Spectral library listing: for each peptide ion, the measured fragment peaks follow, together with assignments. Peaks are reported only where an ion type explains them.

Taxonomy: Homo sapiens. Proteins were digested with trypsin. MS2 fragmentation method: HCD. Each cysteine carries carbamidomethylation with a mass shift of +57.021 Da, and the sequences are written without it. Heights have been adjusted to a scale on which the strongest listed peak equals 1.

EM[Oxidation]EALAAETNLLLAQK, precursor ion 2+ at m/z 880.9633
<pre>
1355.796 | 0.130 <y13>
1171.680 | 0.757 <y11>
1100.635 | 0.632 <y10>
1029.599 | 0.156 <y9>
900.561 | 0.118 <y8>
590.251 | 0.154 <b5>
477.164 | 0.116 <b4>
459.295 | 0.410 <y4>
459.156 | 1.000 <b4-H2O>
388.117 | 0.712 <b3-H2O>
348.123 | 0.122 <M[Oxidation]EA internal>
346.210 | 0.171 <y3>
277.085 | 0.220 <b2>
259.075 | 0.646 <b2-H2O>
</pre>
Assignment confidence: very strong

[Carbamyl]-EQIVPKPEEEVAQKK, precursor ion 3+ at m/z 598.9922
<pre>
1282.700 | 0.134 <y11>
1185.647 | 0.054 <y10>
1057.552 | 0.954 <y9>
1039.541 | 0.055 <y9-H2O>
960.494 | 0.047 <y8>
831.458 | 0.065 <y7>
702.417 | 0.071 <y6>
691.388 | 0.174 <y12²⁺>
641.853 | 0.412 <y11²⁺>
593.327 | 0.160 <y10²⁺>
584.255 | 0.055 <PEEEV internal>
573.373 | 0.060 <y5>
529.280 | 0.364 <y9²⁺>
474.303 | 0.097 <y4>
414.198 | 0.144 <b3>
407.228 | 0.047 <y7-H2O²⁺>
397.171 | 0.055 <b3-NH3>
386.204 | 0.046 <a3>
325.223 | 0.060 <VPK internal>
323.208 | 0.048 <PKP internal>
301.114 | 0.395 <b2>
284.087 | 0.092 <b2-NH3>
283.104 | 0.061 <b2-H2O>
275.208 | 0.102 <y2>
242.149 | 0.084 <QI internal>
229.118 | 0.074 <EV internal>
227.103 | 0.048 <PE internal>
226.155 | 0.594 <PK internal>
214.155 | 0.080 <QI-CO internal>
197.128 | 0.093 <VP internal>
173.056 | 0.280 <b1>
169.134 | 0.050 <VP-CO internal>
147.113 | 0.317 <y1>
145.061 | 0.119 <a1>
130.086 | 0.118 <y1-NH3>
129.102 | 1.000 <y1-H2O>
</pre>
Assignment confidence: very strong

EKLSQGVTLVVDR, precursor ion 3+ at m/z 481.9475
<pre>
843.465 | 0.128 <b8>
840.499 | 0.027 <y8-H2O>
825.446 | 0.122 <b8-H2O>
702.417 | 0.903 <y6>
643.340 | 0.181 <b6>
625.333 | 0.126 <b6-H2O>
601.370 | 0.532 <y5>
488.286 | 1.000 <y4>
440.253 | 0.027 <b4-H2O>
413.229 | 0.035 <b8-H2O²⁺>
389.216 | 0.707 <y3>
372.190 | 0.043 <y3-NH3>
371.230 | 0.027 <b3>
353.222 | 0.026 <b3-H2O>
290.147 | 0.089 <y2>
273.121 | 0.156 <y2-NH3>
258.146 | 0.036 <b2>
240.135 | 0.179 <b2-H2O>
215.140 | 0.138 <TL internal>
215.103 | 0.016 <VD internal>
201.125 | 0.019 <LS internal>
187.145 | 0.299 <TL-CO internal>
183.115 | 0.019 <LS-H2O internal>
175.120 | 0.475 <y1>
173.130 | 0.021 <LS-CO internal>
158.093 | 0.025 <y1-NH3>
</pre>
Assignment confidence: very strong

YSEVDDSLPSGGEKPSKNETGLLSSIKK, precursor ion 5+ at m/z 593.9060
<pre>
1029.067 | 0.049 <y20²⁺>
980.542 | 0.107 <y19²⁺>
946.597 | 0.059 <y9>
937.528 | 0.094 <y18²⁺+i>
937.021 | 0.067 <y18²⁺>
796.299 | 0.176 <b7>
778.287 | 0.176 <b7-H2O>
751.430 | 0.084 <y14²⁺>
709.265 | 0.046 <b6>
691.256 | 0.033 <b6-H2O>
686.380 | 1.000 <y20³⁺>
675.444 | 0.128 <y6>
654.028 | 0.190 <y19³⁺>
625.019 | 0.071 <y18³⁺>
562.356 | 0.175 <y5>
556.272 | 0.125 <PSKNE internal>
479.213 | 0.063 <b4>
475.323 | 0.048 <y4>
431.177 | 0.035 <SEVD internal>
428.178 | 0.049 <PSGGE internal>
380.145 | 0.062 <b3>
362.135 | 0.062 <b3-H2O>
338.224 | 0.039 <y6²⁺>
318.093 | 0.047 <DDS internal>
316.151 | 0.038 <SEV internal>
275.208 | 0.048 <y2>
251.103 | 0.052 <b2>
233.092 | 0.045 <b2-H2O>
231.097 | 0.043 <ET internal>
223.108 | 0.046 <a2>
217.082 | 0.051 <SE internal>
185.092 | 0.069 <PS internal>
157.097 | 0.060 <PS-CO internal>
147.113 | 0.066 <y1>
136.076 | 0.134 <immonium Y>
129.102 | 0.194 <y1-H2O>
</pre>
Assignment confidence: very strong

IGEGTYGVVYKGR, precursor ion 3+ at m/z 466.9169
<pre>
1099.578 | 0.092 <y10>
941.521 | 0.475 <y8>
778.454 | 1.000 <y7>
721.426 | 0.252 <y6>
643.327 | 0.657 <y12²⁺>
634.820 | 0.098 <y12-NH3²⁺>
622.368 | 0.687 <y5>
614.811 | 0.099 <y11²⁺>
605.813 | 0.104 <y11-H2O²⁺>
550.296 | 0.331 <y10²⁺>
541.290 | 0.089 <y10-H2O²⁺>
523.296 | 0.578 <y4>
471.260 | 0.407 <y8²⁺>
419.226 | 0.514 <YGVV internal>
389.734 | 0.210 <y7²⁺>
360.234 | 0.240 <y3>
272.158 | 0.097 <a3>
256.164 | 0.235 <GVV internal>
244.093 | 0.113 <GEG internal>
232.141 | 0.117 <y2>
175.118 | 0.309 <y1>
171.112 | 0.507 <b2>
158.092 | 0.090 <y1-NH3>
143.118 | 0.223 <a2>
136.075 | 0.771 <immonium Y>
</pre>
Assignment confidence: very strong